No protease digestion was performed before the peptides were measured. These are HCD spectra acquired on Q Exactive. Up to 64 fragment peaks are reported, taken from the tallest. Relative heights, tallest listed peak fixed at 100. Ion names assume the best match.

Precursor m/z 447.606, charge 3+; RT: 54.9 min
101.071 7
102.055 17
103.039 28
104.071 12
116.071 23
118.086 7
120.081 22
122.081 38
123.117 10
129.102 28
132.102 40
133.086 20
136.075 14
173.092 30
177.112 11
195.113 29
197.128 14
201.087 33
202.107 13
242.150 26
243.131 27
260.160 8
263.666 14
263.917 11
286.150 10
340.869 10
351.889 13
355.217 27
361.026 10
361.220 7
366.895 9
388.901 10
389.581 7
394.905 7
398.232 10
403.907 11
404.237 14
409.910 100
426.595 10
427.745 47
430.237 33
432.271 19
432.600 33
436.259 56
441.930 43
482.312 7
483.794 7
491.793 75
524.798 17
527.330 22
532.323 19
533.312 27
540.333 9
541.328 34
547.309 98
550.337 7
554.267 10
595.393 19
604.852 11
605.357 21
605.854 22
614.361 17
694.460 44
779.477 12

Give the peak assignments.
y1 (132.102), y2 (260.160), b2 (286.150), b7^2+ (427.745), b8^2+ (491.793), b9^2+ (541.328), b10^2+ (605.357), y2-H2O (242.150), y2-NH3 (243.131), b4-NH3 (554.267), b9-H2O^2+ (532.323), prec-NH3^3+ (441.930), Imm-Q (101.071), Imm-E (102.055), b10^2+ iso1 (605.854)

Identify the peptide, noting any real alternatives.
RERELLGKVQL [confident]

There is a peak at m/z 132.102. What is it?
Peak m/z 132.102 -> y1: the last residue (L), charge 1+.

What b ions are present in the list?
b2, b7, b8, b9 and b10.